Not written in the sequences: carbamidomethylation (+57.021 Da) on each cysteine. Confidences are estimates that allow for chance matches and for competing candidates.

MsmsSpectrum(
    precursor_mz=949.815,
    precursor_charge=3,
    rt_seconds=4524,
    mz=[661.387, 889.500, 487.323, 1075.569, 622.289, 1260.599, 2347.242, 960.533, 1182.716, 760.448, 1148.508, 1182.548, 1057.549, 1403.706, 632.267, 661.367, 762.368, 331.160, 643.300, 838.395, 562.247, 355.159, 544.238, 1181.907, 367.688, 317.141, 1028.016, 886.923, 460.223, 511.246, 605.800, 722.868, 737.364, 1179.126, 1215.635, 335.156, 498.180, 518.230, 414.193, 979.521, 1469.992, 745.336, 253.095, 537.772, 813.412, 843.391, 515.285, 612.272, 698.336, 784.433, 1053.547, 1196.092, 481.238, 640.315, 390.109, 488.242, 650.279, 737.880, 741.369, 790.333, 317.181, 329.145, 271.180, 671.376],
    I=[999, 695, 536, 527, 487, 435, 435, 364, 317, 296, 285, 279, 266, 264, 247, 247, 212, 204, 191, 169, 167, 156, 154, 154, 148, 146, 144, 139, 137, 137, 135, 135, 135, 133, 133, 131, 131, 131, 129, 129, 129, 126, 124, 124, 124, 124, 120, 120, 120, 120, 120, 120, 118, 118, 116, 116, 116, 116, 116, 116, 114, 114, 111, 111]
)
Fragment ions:
487.323: y5
661.387: y7 +SS
760.448: y8 +V
889.500: y9 +E
960.533: y10 +A
1075.569: y11 +D
1403.706: y14 +NDV
737.880: y15 2+ +A
1215.635: y25 2+
331.160: b4
562.247: b7 +SGS
762.368: b9 +SI
1260.599: b14
1057.549: y11-H2O
544.238: b7-H2O
329.145: int. NDV
ID: TSAASGSSIEAGQLLANDVDAEVSSGAVIK (probable)
PTMs: none
Calculated mass: 2846.4145 Da
From protein: Hypothetical lipoprotein (Fjoh_0197, A5FNI4)
Residues: 176-205
Species: Flavobacterium johnsoniae
Order taken from the database: T1-A4, G6-S7, S8-I9, E10-L14, N17-V19, G26-K30

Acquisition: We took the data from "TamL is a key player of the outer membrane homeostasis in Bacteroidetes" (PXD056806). The analysed material came from Flavobacterium johnsoniae. Sample details: medium: CYE medium. enzyme=trypsin. Recorded on timsTOF Pro.